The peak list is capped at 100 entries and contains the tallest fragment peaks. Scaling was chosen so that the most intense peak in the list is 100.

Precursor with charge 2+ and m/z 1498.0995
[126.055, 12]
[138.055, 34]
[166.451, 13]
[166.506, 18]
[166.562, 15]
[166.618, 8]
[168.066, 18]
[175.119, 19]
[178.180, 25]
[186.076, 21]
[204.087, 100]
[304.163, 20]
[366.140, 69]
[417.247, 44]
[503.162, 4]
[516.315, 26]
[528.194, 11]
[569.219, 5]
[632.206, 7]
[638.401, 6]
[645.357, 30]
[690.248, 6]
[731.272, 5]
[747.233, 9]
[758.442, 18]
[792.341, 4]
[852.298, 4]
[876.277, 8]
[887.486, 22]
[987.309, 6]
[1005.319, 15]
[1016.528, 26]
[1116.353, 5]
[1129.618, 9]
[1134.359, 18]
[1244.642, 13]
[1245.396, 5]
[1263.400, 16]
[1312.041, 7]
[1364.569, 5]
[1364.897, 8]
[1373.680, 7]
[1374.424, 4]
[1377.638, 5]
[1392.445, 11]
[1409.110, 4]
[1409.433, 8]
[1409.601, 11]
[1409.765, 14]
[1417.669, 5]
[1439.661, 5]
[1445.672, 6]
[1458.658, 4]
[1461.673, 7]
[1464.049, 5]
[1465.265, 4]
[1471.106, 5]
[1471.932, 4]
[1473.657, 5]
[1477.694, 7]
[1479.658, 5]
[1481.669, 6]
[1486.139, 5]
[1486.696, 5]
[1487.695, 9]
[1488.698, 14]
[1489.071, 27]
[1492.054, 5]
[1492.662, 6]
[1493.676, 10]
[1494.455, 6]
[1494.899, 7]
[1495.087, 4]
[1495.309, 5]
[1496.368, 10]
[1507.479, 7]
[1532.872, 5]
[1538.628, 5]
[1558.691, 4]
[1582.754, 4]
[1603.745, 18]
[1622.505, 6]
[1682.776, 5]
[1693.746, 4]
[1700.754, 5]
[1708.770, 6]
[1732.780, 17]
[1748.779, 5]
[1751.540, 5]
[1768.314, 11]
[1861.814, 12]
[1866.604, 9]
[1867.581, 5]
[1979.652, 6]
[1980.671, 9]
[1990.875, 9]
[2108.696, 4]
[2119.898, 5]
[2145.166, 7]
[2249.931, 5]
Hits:
1. EEDEEDEEEEEDDEDLEELEVLER [99%]
PTMs: none
Elemental formula: C119H179N27O63
Calculated mass: 2994.1633 Da
Error: +7.1 ppm
Matched intensity: 40%
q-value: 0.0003
Protein match: Reticulon-4 (Rtn4, Q99P72)
Residues: 35-58
Termini: one end was not made by the enzyme
Ions assigned:
- y3, 417.247
- y5, 645.357
- y8, 1016.528
- y4, 516.315
- y7, 887.486
- y2, 304.163
- y1, 175.119
- y6, 758.442
- b9, 1134.359
- y13, 1603.745
- y14, 1732.780
- b10, 1263.400
- b8, 1005.319
- y12, 1488.698
- y10, 1244.642
- y15, 1861.814
- b11, 1392.445
- y9, 1129.618
- y16, 1990.875
- b6, 747.233
- b16 isotope, 1980.671
- b7, 876.277
- b12, 1507.479
- b5, 632.206
- y11, 1373.680
- b8-H2O, 987.309
- b16, 1979.652
- b13, 1622.505
- b10-H2O, 1245.396
- b14, 1751.540
- b9-H2O, 1116.353
- y17, 2119.898
- b17, 2108.696
- b11-H2O, 1374.424
- b4, 503.162

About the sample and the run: Experimental condition: organism: Mus musculus; material: brain; treatment: sialidase. Proteins were subjected to digestion with trypsin. Fragment spectra were generated by HCD and measured on Orbitrap Fusion Lumos.